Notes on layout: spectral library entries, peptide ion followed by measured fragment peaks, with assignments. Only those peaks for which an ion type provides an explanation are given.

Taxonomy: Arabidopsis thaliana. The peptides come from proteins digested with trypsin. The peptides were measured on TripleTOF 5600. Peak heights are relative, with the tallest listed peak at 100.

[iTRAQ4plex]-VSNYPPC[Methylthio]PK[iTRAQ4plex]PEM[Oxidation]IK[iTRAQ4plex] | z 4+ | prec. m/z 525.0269
145.108: 27 (intact tag); 291.212: 57 (y1+); 404.297: 22 (y2+)
427.235: 15 (b3-H2O+); 445.259: 42 (b3+); 497.264: 39 (y10+++)
608.306: 86 (b4+); 696.873: 100 (y9++); 745.395: 18 (y10++)
777.416: 15 (y5+); 802.425: 12 (b6+); 1295.686: 16 (y8+)
P(correct): 0.99

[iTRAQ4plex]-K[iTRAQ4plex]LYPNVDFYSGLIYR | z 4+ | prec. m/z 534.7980
175.118: 12 (y1+); 321.154: 23 (y2-NH3+); 338.181: 15 (y2+)
426.198: 15 (internal PNVD); 530.548: 12 (precursor-NH3++++); 564.351: 18 (y4+)
621.375: 39 (y5+); 665.462: 14 (a3+); 690.397: 12 (y6-H2O+)
693.447: 27 (b3+); 708.391: 44 (y6+); 871.469: 30 (y7+)
1003.614: 14 (b6+); 1118.645: 100 (b7+); 1265.715: 43 (b8+)
P(correct): 0.99

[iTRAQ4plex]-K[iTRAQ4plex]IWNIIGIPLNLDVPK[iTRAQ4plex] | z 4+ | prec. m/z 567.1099
291.219: 44 (y1+); 388.242: 16 (y13++++); 388.265: 100 (y2+)
415.753: 18 (b4++); 417.306: 16 (b1+); 487.328: 11 (y3+)
553.296: 24 (internal PLNLD); 829.497: 11 (y6+); 830.516: 32 (b4+)
890.045: 15 (b13++); 943.609: 12 (b5+); 1056.694: 16 (b6+)
1113.699: 64 (b7+); 1209.768: 6 (b8-NH3+); 1226.789: 21 (b8+)
1550.966: 18 (b11+)
P(correct): 0.99

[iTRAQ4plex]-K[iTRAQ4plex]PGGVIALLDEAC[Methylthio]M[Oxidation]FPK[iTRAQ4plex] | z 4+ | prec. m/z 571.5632
291.216: 57 (y1+); 364.237: 20 (b5++); 388.263: 100 (y2+)
417.302: 16 (b1+); 420.788: 20 (b6++); 456.304: 76 (b7++)
535.345: 43 (y3+); 569.385: 16 (b9++); 626.889: 20 (b10++)
628.404: 28 (b4+); 682.379: 14 (y4+); 699.481: 26 (a5+)
726.945: 33 (b12++); 727.470: 41 (b5+); 801.431: 14 (b13++)
831.371: 14 (y5+); 840.550: 22 (b6+); 874.964: 14 (b14++)
911.591: 38 (b7+); 1024.676: 18 (b8+); 1381.822: 47 (b11+)
P(correct): 0.99